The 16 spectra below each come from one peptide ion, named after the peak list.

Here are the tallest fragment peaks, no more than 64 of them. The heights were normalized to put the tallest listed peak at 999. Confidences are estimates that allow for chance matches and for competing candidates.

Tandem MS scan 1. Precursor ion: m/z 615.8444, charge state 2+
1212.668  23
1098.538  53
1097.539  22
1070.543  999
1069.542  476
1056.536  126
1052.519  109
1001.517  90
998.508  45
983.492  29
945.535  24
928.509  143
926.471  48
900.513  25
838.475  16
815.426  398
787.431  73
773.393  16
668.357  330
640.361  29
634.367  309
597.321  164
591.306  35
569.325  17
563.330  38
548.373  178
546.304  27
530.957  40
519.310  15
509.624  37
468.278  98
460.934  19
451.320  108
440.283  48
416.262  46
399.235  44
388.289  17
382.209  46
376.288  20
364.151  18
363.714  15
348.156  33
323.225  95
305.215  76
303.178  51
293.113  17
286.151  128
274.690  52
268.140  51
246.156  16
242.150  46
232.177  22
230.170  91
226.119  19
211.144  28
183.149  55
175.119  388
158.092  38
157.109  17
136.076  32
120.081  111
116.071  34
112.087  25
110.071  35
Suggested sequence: (+304.21)-YEAFLQR - very strong
Monoisotopic mass: 1229.6729 Da | Protein: Unconventional myosin-Ic (Myo1c, Q9WTI7) | Neutral mass: 1229.674 Da
Matched peaks: 112.087 R-NH3 immonium; 120.081 F immonium; 136.076 Y immonium; 157.109 y(1)-H2O; 158.092 y(1)-NH3; 175.119 y(1); 242.150 internal LQ; 286.151 y(2)-NH3; 303.178 y(2); 305.215 intact tag; 348.156 internal EAF; 382.209 y(6)(2+); 399.235 y(3)-NH3; 416.262 y(3); 440.283 a(1); 468.278 b(1); 546.304 y(4)-NH3; 563.330 y(4); 569.325 a(2); 597.321 b(2); 634.367 y(5); 640.361 a(3); 668.357 b(3); 787.431 a(4); 815.426 b(4); 900.513 a(5); 928.509 b(5)

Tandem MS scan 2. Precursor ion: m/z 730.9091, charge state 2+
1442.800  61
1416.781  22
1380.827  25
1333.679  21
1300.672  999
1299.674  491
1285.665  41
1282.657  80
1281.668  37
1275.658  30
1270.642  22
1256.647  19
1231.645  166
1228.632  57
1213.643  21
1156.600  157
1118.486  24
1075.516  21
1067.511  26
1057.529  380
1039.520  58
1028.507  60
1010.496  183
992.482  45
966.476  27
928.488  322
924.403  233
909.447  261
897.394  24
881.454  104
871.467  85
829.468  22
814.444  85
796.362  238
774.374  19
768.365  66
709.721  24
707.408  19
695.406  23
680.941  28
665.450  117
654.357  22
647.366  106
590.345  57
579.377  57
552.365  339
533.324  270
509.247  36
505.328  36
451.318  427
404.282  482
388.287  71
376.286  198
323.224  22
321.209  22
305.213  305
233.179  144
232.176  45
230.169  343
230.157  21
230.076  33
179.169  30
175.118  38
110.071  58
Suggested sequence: [+304.2071]-VEGGC[+45.9877]ITK[+304.2071] - strong
Protein: CD151 antigen (Cd151, O35566) | Neutral mass: 1459.804 Da
Matched peaks: 305.213 intact tag; 376.286 a(1); 404.282 b(1); 451.318 y(1); 505.328 a(2); 533.324 b(2); 552.365 y(2); 590.345 b(3); 647.366 b(4); 665.450 y(3); 768.365 a(5); 796.362 b(5); 814.444 y(4); 871.467 y(5); 881.454 a(6); 909.447 b(6); 928.488 y(6); 992.482 b(7)-H2O; 1010.496 b(7); 1039.520 y(7)-H2O; 1057.529 y(7)

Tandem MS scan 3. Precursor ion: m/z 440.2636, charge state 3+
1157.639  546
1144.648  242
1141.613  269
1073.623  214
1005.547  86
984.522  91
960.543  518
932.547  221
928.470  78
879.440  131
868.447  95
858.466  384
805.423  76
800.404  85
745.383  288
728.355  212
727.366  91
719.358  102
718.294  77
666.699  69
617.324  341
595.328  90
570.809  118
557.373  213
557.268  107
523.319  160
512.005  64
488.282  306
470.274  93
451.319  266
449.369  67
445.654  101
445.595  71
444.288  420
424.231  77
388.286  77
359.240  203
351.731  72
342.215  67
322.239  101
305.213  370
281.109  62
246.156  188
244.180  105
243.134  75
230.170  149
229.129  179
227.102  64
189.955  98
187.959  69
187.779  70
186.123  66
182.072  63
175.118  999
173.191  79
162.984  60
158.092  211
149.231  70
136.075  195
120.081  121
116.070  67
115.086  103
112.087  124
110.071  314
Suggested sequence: (+304.21)-RIQEELAR - very strong
Monoisotopic mass: 1317.7689 Da | Protein: E3 ubiquitin-protein ligase TRIM32 (Trim32, Q8CH72) | Neutral mass: 1317.769 Da
Matched peaks: 112.087 R-NH3 immonium; 158.092 y(1)-NH3; 175.118 y(1); 229.129 y(2)-NH3; 243.134 internal EL; 246.156 y(2); 305.213 intact tag; 342.215 y(3)-NH3; 351.731 b(3)(2+); 359.240 y(3); 470.274 y(4)-H2O; 488.282 y(4); 557.373 b(2)-NH3; 617.324 y(5); 727.366 y(6)-H2O; 728.355 y(6)-NH3; 745.383 y(6); 858.466 y(7); 932.547 a(5); 960.543 b(5); 1073.623 b(6)

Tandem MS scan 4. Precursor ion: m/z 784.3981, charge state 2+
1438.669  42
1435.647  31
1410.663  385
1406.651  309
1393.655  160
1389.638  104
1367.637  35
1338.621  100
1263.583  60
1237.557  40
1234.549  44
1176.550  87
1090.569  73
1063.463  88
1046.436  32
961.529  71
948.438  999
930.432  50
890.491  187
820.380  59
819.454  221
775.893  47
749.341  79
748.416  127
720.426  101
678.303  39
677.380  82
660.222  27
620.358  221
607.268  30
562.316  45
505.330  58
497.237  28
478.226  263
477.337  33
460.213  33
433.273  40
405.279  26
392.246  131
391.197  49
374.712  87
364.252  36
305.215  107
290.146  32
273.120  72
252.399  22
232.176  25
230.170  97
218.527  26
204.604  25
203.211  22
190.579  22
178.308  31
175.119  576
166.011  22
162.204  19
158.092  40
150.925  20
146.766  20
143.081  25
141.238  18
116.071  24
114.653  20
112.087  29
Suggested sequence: (+304.21)-SLDGAAAAESTDR - very strong
Monoisotopic mass: 1566.7810 Da | Protein: Protein 4.1 (Epb41, P48193) | Neutral mass: 1566.782 Da
Matched peaks: 112.087 R-NH3 immonium; 143.081 internal AA; 158.092 y(1)-NH3; 175.119 y(1); 273.120 y(2)-NH3; 290.146 y(2); 305.215 intact tag; 364.252 a(1); 391.197 y(3); 392.246 b(1); 460.213 y(4)-H2O; 477.337 a(2); 478.226 y(4); 505.330 b(2); 607.268 y(5); 620.358 b(3); 677.380 b(4); 678.303 y(6); 720.426 a(5); 748.416 b(5); 749.341 y(7); 819.454 b(6); 820.380 y(8); 890.491 b(7); 930.432 y(10)-H2O; 948.438 y(10); 961.529 b(8); 1046.436 y(11)-NH3; 1063.463 y(11); 1090.569 b(9); 1176.550 y(12)

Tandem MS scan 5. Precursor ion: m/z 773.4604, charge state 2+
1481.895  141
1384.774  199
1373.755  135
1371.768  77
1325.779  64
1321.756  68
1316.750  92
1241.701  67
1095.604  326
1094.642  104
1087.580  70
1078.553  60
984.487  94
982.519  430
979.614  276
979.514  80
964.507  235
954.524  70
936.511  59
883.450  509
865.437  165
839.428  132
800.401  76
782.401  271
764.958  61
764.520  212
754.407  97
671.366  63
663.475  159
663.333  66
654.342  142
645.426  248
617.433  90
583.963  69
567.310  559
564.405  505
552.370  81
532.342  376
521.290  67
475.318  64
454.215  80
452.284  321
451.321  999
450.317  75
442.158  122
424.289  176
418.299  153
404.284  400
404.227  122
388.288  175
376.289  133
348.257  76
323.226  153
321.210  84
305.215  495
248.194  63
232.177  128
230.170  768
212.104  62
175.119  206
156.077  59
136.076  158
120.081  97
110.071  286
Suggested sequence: (+304.21)-FDSQTVLK(+304.21) - very strong
Monoisotopic mass: 1544.9059 Da | Protein: Acyl-coenzyme A synthetase ACSM2, mitochondrial (Acsm2, Q8K0L3) | Neutral mass: 1544.906 Da
Matched peaks: 120.081 F immonium; 305.215 intact tag; 424.289 a(1); 451.321 y(1); 452.284 b(1); 564.405 y(2); 567.310 b(2); 654.342 b(3); 663.475 y(3); 754.407 a(4); 764.520 y(4); 782.401 b(4); 865.437 b(5)-H2O; 883.450 b(5); 954.524 a(6); 964.507 b(6)-H2O; 979.614 y(6); 982.519 b(6); 1094.642 y(7); 1095.604 b(7)

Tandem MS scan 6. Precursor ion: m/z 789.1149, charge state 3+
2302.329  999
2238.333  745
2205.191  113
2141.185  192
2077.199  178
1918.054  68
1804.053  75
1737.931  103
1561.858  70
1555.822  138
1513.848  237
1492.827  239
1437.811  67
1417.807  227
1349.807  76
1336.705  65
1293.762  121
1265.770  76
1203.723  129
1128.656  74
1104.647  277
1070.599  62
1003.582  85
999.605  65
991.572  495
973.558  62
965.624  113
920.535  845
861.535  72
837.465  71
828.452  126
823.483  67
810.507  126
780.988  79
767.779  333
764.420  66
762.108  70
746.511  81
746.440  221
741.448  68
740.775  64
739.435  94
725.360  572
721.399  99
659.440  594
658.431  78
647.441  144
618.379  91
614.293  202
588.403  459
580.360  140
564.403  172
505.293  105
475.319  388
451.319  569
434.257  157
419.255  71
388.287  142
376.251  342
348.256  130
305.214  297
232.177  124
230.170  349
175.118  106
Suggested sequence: (+304.21)-EALK(+304.21)NEM(+15.99)DVM(+15.99)IK(+304.21) - strong
Monoisotopic mass: 2364.3214 Da | Protein: Inositol monophosphatase 1 (Impa1, O55023) | Neutral mass: 2364.323 Da
Matched peaks: 305.214 intact tag; 434.257 b(1); 451.319 y(1); 505.293 b(2); 564.403 y(2); 618.379 b(3); 647.441 y(3)-CH4SO; 746.511 y(4)-CH4SO; 767.779 precursor-CH4SO(3+); 810.507 y(4); 861.535 y(5)-CH4SO; 1265.770 a(6); 1293.762 b(6); 1555.822 b(8); 1737.931 b(10)-CH4SO

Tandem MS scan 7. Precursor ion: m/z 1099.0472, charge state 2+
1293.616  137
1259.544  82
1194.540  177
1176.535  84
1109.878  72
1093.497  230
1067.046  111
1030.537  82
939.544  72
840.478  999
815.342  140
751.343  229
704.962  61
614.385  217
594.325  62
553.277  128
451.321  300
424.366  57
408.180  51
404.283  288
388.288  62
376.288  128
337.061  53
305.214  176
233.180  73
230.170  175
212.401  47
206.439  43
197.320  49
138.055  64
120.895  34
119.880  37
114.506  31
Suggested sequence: [+304.2071]-VC[+45.9877]M[+15.9949]DLNDTVPEYK[+304.2071] - strong
Neutral mass: 2196.080 Da
Matched peaks: 305.214 intact tag; 376.288 a(1); 404.283 b(1); 451.321 y(1); 553.277 b(2); 614.385 y(2); 751.343 b(4)-CH4SO; 815.342 b(4); 840.478 y(4); 939.544 y(5); 1067.046 precursor-CH4SO(2+); 1093.497 b(7)-CH4SO; 1194.540 b(8)-CH4SO; 1293.616 b(9)-CH4SO

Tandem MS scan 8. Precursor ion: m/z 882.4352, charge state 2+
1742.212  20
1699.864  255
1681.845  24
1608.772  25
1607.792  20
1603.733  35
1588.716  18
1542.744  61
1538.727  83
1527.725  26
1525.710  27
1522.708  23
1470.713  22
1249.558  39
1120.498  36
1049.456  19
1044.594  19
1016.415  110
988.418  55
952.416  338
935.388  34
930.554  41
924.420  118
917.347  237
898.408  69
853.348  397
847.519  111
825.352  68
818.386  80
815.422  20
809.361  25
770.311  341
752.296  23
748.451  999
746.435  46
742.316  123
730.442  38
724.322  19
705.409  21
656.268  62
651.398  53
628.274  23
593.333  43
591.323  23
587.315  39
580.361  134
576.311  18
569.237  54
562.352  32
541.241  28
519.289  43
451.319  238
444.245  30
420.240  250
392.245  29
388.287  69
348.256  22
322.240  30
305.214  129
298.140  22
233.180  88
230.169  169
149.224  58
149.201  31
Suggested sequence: [+304.2071]-DC[+45.9877]SNM[+15.9949]VPAEK[+304.2071] - strong
Protein: Acyl-coenzyme A thioesterase 11 (Acot11, Q8VHQ9) | Neutral mass: 1762.856 Da
Matched peaks: 298.140 internal PAE; 305.214 intact tag; 392.245 a(1); 420.240 b(1); 451.319 y(1); 541.241 a(2); 562.352 y(2)-H2O; 569.237 b(2); 580.361 y(2); 628.274 a(3); 651.398 y(3); 656.268 b(3); 730.442 y(4)-H2O; 742.316 a(4); 748.451 y(4); 752.296 b(4)-H2O; 770.311 b(4); 847.519 y(5); 853.348 b(5)-CH4SO; 917.347 b(5); 930.554 y(6)-CH4SO; 952.416 b(6)-CH4SO; 988.418 a(6); 1016.415 b(6); 1044.594 y(7)-CH4SO; 1120.498 b(8)-CH4SO

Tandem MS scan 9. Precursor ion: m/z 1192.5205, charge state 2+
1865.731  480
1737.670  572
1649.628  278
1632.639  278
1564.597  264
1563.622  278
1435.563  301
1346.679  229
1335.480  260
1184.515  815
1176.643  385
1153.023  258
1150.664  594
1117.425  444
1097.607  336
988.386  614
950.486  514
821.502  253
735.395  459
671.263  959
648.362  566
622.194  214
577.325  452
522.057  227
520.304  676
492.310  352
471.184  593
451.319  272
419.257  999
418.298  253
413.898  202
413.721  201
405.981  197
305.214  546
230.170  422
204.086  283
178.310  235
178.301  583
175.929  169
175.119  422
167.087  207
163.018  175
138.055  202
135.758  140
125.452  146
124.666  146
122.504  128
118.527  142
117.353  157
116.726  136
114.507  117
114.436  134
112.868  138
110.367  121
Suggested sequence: [+304.2071]-NTGASSGATSEESTEAEFC[+45.9877]R - strong
Protein: Stromal interaction molecule 1 (Stim1, P70302) | Neutral mass: 2383.026 Da
Matched peaks: 175.119 y(1); 305.214 intact tag; 419.257 b(1); 471.184 y(3); 492.310 a(2); 520.304 b(2); 577.325 b(3); 648.362 b(4); 671.263 y(5); 735.395 b(5); 950.486 b(8); 988.386 y(8); 1117.425 y(9); 1649.628 y(15)

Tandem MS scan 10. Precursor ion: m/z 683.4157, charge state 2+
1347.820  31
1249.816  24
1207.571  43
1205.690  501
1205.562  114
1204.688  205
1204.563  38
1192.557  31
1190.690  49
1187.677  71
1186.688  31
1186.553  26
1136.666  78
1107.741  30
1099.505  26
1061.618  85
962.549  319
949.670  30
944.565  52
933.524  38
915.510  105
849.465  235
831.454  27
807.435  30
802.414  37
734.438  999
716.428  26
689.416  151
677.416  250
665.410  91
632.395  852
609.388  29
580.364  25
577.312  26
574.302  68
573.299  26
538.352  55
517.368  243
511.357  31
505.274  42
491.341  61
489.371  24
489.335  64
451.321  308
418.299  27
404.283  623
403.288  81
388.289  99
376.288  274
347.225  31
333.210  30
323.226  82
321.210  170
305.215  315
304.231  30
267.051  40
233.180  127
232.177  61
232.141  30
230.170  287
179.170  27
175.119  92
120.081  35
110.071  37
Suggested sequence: (+304.21)-VLDGPEK(+304.21) - very strong
Monoisotopic mass: 1364.8161 Da | Protein: Nuclear pore membrane glycoprotein 210 (Nup210, Q9QY81) | Neutral mass: 1364.817 Da
Matched peaks: 305.215 intact tag; 376.288 a(1); 404.283 b(1); 451.321 y(1); 489.371 a(2); 517.368 b(2); 580.364 y(2); 632.395 b(3); 677.416 y(3); 689.416 b(4); 716.428 y(4)-H2O; 734.438 y(4); 831.454 y(5)-H2O; 849.465 y(5); 915.510 b(6); 962.549 y(6)

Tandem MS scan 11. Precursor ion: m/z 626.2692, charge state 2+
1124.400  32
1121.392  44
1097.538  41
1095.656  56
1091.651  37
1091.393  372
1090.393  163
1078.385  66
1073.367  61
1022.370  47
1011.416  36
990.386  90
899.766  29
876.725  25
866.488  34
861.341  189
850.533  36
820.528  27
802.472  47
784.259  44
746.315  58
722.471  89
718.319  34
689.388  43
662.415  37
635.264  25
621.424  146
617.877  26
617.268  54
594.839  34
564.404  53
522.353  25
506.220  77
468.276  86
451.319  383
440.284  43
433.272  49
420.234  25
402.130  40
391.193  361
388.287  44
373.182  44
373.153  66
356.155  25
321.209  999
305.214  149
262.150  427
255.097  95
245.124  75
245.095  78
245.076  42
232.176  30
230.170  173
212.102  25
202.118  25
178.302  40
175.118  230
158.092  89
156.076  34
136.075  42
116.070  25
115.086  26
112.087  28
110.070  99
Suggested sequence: [+304.2071]-YC[+45.9877]EDESR - strong
Protein: Symplekin (Sympk, Q80X82) | Neutral mass: 1250.524 Da
Matched peaks: 112.087 R-NH3 immonium; 136.075 Y immonium; 158.092 y(1)-NH3; 175.118 y(1); 245.124 y(2)-NH3; 262.150 y(2); 305.214 intact tag; 373.182 y(3)-H2O; 391.193 y(3); 440.284 a(1); 468.276 b(1); 506.220 y(4); 617.268 b(2); 635.264 y(5); 718.319 a(3); 746.315 b(3); 784.259 y(6); 861.341 b(4); 990.386 b(5)

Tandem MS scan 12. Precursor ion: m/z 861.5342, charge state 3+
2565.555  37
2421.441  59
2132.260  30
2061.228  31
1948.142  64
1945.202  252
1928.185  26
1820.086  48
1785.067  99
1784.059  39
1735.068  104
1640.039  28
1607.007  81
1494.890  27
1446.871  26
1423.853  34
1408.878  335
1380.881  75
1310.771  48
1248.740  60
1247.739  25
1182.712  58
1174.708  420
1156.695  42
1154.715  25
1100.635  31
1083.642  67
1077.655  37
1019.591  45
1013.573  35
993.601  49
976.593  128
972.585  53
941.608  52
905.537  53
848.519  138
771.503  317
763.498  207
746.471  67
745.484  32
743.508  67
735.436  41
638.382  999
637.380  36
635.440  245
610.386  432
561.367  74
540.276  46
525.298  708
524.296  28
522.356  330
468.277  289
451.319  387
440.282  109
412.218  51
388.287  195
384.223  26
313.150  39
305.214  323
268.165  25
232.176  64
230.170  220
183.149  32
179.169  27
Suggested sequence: (+304.21)-YGIPIGAK(+304.21)PTNVQLAK(+304.21) - very strong
Monoisotopic mass: 2581.5777 Da | Protein: von Willebrand factor A domain-containing protein 8 (Vwa8, Q8CC88) | Neutral mass: 2581.581 Da
Matched peaks: 268.165 internal GIP; 305.214 intact tag; 313.150 internal PTN; 412.218 internal PTNV; 440.282 a(1); 451.319 y(1); 468.277 b(1); 522.356 y(2); 525.298 b(2); 540.276 internal PTNVQ; 561.367 internal GAK(+304.21); 610.386 a(3); 635.440 y(3); 638.382 b(3); 735.436 b(4); 745.484 y(4)-H2O; 746.471 y(4)-NH3; 763.498 y(4); 771.503 internal PIGAK(+304.21); 848.519 b(5); 905.537 b(6); 1077.655 y(7); 1156.695 y(8)-H2O; 1174.708 y(8); 1380.881 a(8); 1408.878 b(8); 1735.068 y(11); 1820.086 b(12); 1928.185 y(13)-NH3; 1945.202 y(13); 1948.142 b(13); 2061.228 b(14); 2132.260 b(15)

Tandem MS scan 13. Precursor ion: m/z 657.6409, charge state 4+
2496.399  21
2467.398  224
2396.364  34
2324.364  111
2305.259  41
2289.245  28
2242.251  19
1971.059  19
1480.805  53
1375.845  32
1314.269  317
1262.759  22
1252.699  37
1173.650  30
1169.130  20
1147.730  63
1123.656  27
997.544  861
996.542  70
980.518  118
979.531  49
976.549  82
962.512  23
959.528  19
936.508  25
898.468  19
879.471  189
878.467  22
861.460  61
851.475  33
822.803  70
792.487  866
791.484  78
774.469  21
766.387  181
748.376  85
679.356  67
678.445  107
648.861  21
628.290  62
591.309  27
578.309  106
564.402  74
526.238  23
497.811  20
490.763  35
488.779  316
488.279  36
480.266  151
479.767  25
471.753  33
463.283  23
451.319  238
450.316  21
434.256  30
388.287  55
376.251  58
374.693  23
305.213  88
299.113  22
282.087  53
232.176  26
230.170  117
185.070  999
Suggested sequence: (+304.21)-EK(+304.21)QEEIDTYK(+304.21)K(+304.21) - strong
Monoisotopic mass: 2626.5324 Da | Protein: ELKS/Rab6-interacting/CAST family member 1 (Erc1, Q99MI1) | Neutral mass: 2626.534 Da
Matched peaks: 305.213 intact tag; 434.256 b(1); 451.319 y(1); 497.811 b(3)(2+); 1123.656 b(4); 1147.730 y(4); 1252.699 b(5); 1262.759 y(5); 1314.269 precursor(2+); 1375.845 y(6); 1480.805 b(7)

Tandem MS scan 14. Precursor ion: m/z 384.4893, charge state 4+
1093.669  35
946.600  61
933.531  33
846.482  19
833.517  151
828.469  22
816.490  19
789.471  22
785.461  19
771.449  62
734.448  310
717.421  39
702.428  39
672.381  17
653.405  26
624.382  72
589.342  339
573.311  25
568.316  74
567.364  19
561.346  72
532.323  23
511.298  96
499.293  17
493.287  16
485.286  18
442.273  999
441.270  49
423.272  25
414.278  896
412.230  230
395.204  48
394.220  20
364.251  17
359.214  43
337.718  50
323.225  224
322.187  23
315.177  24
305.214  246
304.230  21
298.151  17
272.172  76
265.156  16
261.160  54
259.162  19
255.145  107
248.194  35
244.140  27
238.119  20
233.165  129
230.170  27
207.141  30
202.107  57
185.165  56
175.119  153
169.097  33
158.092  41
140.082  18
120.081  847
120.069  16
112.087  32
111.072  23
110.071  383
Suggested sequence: (+304.21)-HFIEK(+304.21)PR - very strong
Monoisotopic mass: 1533.9277 Da | Protein: Neuroblastoma amplified sequence (Nbas, E9Q411) | Neutral mass: 1533.928 Da
Matched peaks: 110.071 H immonium; 112.087 R-NH3 immonium; 120.081 F immonium; 158.092 y(1)-NH3; 175.119 y(1); 233.165 internal FI-CO; 255.145 y(2)-NH3; 261.160 internal FI; 272.172 y(2); 305.214 intact tag; 414.278 a(1); 442.273 b(1); 561.346 a(2); 589.342 b(2); 702.428 b(3); 816.490 y(4)-NH3; 833.517 y(4); 946.600 y(5); 1093.669 y(6)

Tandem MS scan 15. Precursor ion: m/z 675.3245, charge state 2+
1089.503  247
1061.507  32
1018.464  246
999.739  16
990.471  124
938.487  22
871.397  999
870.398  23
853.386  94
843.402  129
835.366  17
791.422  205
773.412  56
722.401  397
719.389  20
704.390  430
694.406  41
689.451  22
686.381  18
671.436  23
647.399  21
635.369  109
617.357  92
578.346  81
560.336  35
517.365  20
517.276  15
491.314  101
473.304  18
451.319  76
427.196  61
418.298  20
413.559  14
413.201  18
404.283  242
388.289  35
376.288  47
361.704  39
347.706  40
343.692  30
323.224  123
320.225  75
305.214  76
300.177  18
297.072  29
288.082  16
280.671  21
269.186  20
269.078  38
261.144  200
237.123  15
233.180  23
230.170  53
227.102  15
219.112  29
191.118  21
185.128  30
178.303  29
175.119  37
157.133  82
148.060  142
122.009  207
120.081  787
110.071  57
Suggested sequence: [+304.2071]-VSSGSC[+45.9877]FALE - strong
Protein: Mitochondrial carrier homolog 1 (Mtch1, Q791T5) | Neutral mass: 1348.634 Da
Matched peaks: 120.081 F immonium; 148.060 y(1); 157.133 internal AL-CO; 185.128 internal AL; 191.118 internal FA-CO; 219.112 internal FA; 261.144 y(2); 269.078 internal C[+45.9877]F-CO; 297.072 internal C[+45.9877]F; 305.214 intact tag; 376.288 a(1); 404.283 b(1); 473.304 b(2)-H2O; 491.314 b(2); 560.336 b(3)-H2O; 578.346 b(3); 617.357 b(4)-H2O; 635.369 b(4); 694.406 a(5); 704.390 b(5)-H2O; 722.401 b(5); 843.402 a(6); 853.386 b(6)-H2O; 871.397 b(6); 990.471 a(7); 1018.464 b(7); 1061.507 a(8); 1089.503 b(8)

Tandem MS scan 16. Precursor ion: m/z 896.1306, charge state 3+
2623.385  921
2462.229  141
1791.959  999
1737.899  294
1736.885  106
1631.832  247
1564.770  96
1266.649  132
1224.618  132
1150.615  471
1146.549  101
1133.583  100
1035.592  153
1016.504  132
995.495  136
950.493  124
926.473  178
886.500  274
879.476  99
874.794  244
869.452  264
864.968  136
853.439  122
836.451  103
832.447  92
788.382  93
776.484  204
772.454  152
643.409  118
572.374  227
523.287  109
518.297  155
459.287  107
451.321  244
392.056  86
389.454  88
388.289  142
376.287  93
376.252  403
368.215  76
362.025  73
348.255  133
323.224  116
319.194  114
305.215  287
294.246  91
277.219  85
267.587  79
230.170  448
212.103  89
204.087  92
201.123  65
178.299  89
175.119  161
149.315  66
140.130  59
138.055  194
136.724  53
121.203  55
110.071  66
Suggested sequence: (+304.21)-AM(+15.99)LAENPNLFDDRENK(+304.21)GQ - strong
Monoisotopic mass: 2685.3678 Da | Protein: Proline-rich protein 15-like protein (Prr15l, Q8JZM2) | Neutral mass: 2685.370 Da
Matched peaks: 305.215 intact tag; 348.255 a(1); 376.252 b(1); 459.287 b(2)-CH4SO; 518.297 y(6)(2+); 523.287 b(2); 572.374 b(3)-CH4SO; 643.409 b(4)-CH4SO; 772.454 b(5)-CH4SO; 836.451 b(5); 874.794 precursor-CH4SO(3+); 886.500 b(6)-CH4SO; 950.493 b(6); 1035.592 y(6); 1133.583 y(7)-NH3; 1150.615 y(7); 1736.885 y(12)

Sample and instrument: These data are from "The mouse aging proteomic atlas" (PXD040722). Species: Mus musculus. Digestion enzyme: trypsin. Note that the instrument was Orbitrap Fusion Lumos.